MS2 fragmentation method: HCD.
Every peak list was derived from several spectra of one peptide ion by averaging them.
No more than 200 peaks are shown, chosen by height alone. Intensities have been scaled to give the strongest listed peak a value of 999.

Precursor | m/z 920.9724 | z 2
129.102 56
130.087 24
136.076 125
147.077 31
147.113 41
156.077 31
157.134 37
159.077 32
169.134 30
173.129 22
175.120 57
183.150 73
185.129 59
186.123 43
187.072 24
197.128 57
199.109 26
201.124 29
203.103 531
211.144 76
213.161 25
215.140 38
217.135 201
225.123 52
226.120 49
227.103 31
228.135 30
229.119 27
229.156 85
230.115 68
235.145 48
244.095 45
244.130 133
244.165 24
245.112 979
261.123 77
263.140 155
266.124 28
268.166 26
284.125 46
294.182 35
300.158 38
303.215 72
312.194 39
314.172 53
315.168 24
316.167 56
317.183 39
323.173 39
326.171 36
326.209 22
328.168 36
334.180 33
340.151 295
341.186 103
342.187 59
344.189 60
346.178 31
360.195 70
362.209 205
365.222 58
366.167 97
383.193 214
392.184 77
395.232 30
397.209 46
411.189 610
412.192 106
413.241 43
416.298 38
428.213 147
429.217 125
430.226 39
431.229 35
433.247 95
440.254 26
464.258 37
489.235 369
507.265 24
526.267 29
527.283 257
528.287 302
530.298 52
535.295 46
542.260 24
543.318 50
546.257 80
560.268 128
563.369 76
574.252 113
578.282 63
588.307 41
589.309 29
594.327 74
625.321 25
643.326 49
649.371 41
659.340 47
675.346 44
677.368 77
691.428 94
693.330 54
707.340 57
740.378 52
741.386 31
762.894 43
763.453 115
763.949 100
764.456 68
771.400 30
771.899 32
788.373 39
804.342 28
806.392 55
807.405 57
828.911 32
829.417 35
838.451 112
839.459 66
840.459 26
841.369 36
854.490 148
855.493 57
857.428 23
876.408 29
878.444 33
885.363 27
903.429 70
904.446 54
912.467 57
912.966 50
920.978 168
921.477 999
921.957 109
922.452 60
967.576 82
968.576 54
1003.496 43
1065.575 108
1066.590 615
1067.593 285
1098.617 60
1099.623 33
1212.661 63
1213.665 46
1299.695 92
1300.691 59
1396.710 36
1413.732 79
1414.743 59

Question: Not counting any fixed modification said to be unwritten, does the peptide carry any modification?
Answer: No.

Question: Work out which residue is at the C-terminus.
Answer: K = lysine.

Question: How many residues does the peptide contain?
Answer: The peptide has 15 residues.

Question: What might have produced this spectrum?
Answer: {"LADQNSNMLYQFIRK": 0.99}

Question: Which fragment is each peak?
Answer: 411.189 b4-NH3 | 920.978 precursor++ | 854.490 y6 | 428.213 b4 | 136.076 immonium Y | 412.192 b4-NH3 M+1 | 691.428 y5 | 1299.695 y10 | 967.576 y7 | 1413.732 y11 | 563.369 y4 | 303.215 y2 | 1212.661 y9 | 1098.617 y8 | 1300.691 y10 M+1 | 185.129 b2 | 1414.743 y11 M+1 | 855.493 y6 M+1 | 912.467 precursor-NH3++ | 129.102 y1-H2O | 968.576 y7 M+1 | 912.966 precursor-NH3++ M+1 | 1213.665 y9 M+1 | 762.894 y12-NH3++ | 147.113 y1 | 300.158 b3 | 416.298 y3 | 157.134 a2 | 1396.710 y11-NH3 | 829.417 y13++ M+1 | 1099.623 y8 M+1 | 828.911 y13++ | 771.899 y12++ M+1 | 771.400 y12++ | 542.260 b5 | 130.087 y1-NH3

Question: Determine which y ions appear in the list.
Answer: y1, y2, y3, y4, y5, y6, y7, y8, y9, y10, y11, y12 and y13.